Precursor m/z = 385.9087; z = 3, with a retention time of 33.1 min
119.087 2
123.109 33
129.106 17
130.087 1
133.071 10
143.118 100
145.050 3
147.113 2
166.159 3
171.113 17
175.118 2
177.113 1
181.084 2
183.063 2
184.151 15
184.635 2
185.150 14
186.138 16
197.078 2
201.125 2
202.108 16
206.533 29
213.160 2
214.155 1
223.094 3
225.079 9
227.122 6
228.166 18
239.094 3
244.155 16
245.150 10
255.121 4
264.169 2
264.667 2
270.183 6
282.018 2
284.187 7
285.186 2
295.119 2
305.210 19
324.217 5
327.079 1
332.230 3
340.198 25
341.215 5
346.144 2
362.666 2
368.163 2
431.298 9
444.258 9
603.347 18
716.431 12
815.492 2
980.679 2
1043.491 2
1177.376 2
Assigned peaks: 147.113 = y1 +K, 332.230 = y3 +GK, 431.298 = y4 +V, 603.347 = y6 +GD, 716.431 = y7 +I, 815.492 = y8 +V, 171.113 = b2 +GL, 341.215 = b4 +GL, 130.087 = y1-NH3, 143.118 = a2, 270.183 = int. GLV
Likeliest peptide: GLGLVIGDVGKK, very strong, 99%
Chemical formula: C52H94N14O15 | Monoisotopic mass: 1154.7023 Da | Precursor error: +1.7 ppm | Explained intensity: 35% | Bonds covered: 7 of 11 | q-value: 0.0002 | Source protein: Small ribosomal subunit protein uS5 (rps5, Q8U017) | Location: 162-173 | Species: Pyrococcus furiosus | Observed mass: 1154.704 Da | Order taken from the database: G1-L2, G3-L4, G7-D8, G10-K11

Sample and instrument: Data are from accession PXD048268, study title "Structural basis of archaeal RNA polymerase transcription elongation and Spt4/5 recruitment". Material from Pyrococcus furiosus was analysed. Protein digestion was performed with trypsin. Data acquired on Q Exactive HF.